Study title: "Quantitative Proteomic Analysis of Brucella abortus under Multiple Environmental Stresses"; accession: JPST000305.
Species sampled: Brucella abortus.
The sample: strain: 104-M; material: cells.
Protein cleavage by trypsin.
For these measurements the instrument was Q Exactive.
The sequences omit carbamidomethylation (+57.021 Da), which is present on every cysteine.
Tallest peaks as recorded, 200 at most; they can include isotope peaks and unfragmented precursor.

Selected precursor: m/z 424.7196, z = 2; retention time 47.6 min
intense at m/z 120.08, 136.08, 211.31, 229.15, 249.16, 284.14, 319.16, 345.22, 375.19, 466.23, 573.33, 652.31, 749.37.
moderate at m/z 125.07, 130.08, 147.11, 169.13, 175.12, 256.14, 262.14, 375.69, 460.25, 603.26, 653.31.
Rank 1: VPWFGDK
Estimated probability: 99%
Other possibilities: nothing close
Modified residues: none; Chemical formula: C42H57N9O10; From protein: Pyruvate carboxylase (pyc, Q57BA2); Position in protein: 511-517; Organism: Brucella abortus; Stretches of unproven order: none
Fragment ions:
mz,ion
120.08,imm. F
147.11,y1
169.13,a2
256.14,PW-28 internal
262.14,y2
284.14,PW internal
319.16,y3
375.19,y6^2
375.69,y6^2 iso1
466.23,y4
603.26,PWFGD internal
652.31,y5
653.31,y5 iso1
749.37,y6